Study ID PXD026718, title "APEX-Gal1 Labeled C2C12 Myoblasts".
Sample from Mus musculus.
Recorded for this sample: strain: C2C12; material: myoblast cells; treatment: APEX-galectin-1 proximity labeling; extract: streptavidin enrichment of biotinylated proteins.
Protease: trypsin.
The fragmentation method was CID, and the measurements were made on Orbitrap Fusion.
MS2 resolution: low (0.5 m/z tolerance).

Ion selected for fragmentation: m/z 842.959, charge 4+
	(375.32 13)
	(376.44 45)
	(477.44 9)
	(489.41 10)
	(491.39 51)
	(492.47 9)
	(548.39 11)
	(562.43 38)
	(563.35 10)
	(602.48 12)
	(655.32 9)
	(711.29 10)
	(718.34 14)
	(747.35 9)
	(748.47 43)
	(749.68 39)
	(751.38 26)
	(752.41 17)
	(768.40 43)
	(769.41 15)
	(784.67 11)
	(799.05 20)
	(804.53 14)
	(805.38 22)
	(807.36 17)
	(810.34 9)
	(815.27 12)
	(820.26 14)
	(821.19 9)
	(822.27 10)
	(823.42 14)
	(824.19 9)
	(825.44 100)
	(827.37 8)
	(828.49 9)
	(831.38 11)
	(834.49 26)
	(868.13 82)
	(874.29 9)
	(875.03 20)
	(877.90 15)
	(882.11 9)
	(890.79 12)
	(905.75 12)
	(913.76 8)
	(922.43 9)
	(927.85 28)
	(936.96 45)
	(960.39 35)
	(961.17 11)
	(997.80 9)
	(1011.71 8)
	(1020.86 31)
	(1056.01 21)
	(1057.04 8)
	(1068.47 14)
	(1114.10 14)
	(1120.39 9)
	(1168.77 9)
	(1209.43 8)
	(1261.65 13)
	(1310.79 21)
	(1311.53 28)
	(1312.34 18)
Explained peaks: y1 376.44, y2 491.39, y2 isotope 492.47, y3 562.43, y3 isotope 563.35, b6 655.32, y4 748.47, b7-NH3 751.38, b7-NH3 isotope 752.41, b7 768.40, b7 isotope 769.41, y12 2+ 825.44, y19 3+ 868.13, y20 3+ 905.75, b17 2+ 1056.01, b19 2+ 1168.77, b21 2+ 1261.65, b22 2+ 1311.53
Likeliest peptide: IENANLIPAVPDDK(+229.16)FQDLLDAVWADK(+229.16) (highly likely, 90%)
PTMs: a TMT 6/10/11-plex tag on K14 and a TMT 6/10/11-plex tag on K26
Matched intensity: 45%
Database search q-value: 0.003